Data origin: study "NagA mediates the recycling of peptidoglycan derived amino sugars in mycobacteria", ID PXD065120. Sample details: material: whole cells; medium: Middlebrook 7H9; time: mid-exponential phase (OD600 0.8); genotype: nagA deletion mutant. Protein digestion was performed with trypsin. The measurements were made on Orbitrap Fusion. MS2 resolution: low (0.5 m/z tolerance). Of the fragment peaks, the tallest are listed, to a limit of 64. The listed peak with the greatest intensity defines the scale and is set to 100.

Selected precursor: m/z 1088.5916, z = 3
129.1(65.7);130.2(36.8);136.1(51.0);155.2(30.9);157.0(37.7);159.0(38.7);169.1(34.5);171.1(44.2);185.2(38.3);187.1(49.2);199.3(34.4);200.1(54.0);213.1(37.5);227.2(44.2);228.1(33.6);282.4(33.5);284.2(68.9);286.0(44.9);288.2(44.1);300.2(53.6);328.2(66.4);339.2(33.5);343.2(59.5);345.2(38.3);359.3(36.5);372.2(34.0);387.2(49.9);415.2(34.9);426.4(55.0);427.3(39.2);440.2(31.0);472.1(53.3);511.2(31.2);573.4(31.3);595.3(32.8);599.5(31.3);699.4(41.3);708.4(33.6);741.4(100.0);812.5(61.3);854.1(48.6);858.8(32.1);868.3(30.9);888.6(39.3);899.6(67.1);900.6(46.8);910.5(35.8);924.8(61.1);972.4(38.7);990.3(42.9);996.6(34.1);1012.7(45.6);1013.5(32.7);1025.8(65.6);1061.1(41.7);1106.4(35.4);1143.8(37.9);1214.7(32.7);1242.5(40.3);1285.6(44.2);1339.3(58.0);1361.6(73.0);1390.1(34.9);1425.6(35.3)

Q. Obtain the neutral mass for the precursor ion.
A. Computed: 3262.753 Da. Method: (m/z − 1.00728) × 3.

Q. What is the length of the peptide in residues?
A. It contains 32 residues.

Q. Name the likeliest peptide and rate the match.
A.
1. LSTLATGHTGIRPQTAELMAAMLSAGITPVVR | 99%

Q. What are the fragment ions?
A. y7+ 741.4, y8+ 812.5, y9+ 899.6, y10+ 1012.7, y11+ 1143.8, y12+ 1214.7, y13+ 1285.6, y24++ 1242.5, y26++ 1339.3, y27++ 1390.1, y28++ 1425.6, b4+ 415.2, b18++ 924.8, b19++ 990.3, b20++ 1025.8, b21++ 1061.1, y9+ iso1 900.6

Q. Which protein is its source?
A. Histidine ammonia-lyase (hutH, A0QRN7), residues 107 to 138.

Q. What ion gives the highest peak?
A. m/z 741.4 represents y7+, namely the last 7 residues (GITPVVR), charge 1+.